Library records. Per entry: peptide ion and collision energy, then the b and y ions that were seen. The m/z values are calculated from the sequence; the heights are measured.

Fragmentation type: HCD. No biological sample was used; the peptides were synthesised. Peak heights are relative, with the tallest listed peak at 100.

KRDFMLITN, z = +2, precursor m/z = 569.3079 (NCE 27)
133.061, 39 y1
234.108, 96 y2
347.193, 6 y3
396.215, 39 b6(2+)
400.230, 10 b3
452.757, 58 b7(2+)
503.281, 60 b8(2+)
547.299, 7 b4
678.339, 16 b5
791.423, 71 b6
904.507, 100 b7
1005.555, 10 b8

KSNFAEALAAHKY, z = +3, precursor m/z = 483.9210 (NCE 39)
182.081, 19 y1
216.134, 8 b2
224.121, 11 y3(2+)
239.126, 1 b4(2+)
259.640, 14 y4(2+)
274.645, 13 b5(2+)
295.158, 18 y5(2+)
310.176, 100 y2
330.177, 31 b3
339.166, 5 b6(2+)
351.700, 10 y6(2+)
374.685, 1 b7(2+)
387.219, 2 y7(2+)
447.235, 65 y3
477.246, 49 b4
487.259, 2 y9(2+)
502.264, 2 b10(2+)
518.272, 29 y4
548.283, 37 b5
589.309, 47 y5
677.325, 38 b6
702.393, 15 y6
748.362, 30 b7
773.430, 10 y7
861.446, 4 b8
902.473, 4 y8
932.484, 1 b9
973.510, 3 y9
1003.521, 1 b10
1120.579, 1 y10

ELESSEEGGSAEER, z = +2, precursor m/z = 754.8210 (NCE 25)
175.119, 9 y1
243.134, 33 b2
304.162, 15 y2
353.162, 1 y7(2+)
372.177, 23 b3
433.204, 14 y3
459.209, 9 b4
504.241, 16 y4
525.720, 3 y10(2+)
546.241, 5 b5
569.236, 7 y11(2+)
591.273, 13 y5
633.758, 23 y12(2+)
648.295, 28 y6
675.283, 8 b6
690.300, 4 y13(2+)
705.316, 100 y7
804.326, 11 b7
834.359, 73 y8
861.347, 3 b8
918.369, 2 b9
963.401, 52 y9
1005.401, 1 b10
1050.433, 49 y10
1076.438, 1 b11
1137.465, 73 y11
1205.480, 2 b12
1266.508, 36 y12
1334.523, 1 b13

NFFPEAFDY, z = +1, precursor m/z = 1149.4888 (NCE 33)
182.081, 5 y1
262.119, 65 b2
297.108, 35 y2
409.187, 100 b3
444.177, 9 y3
506.240, 3 b4
515.214, 8 y4
635.282, 2 b5
644.256, 2 y5
706.320, 8 b6
741.309, 60 y6
853.388, 1 b7
888.377, 8 y7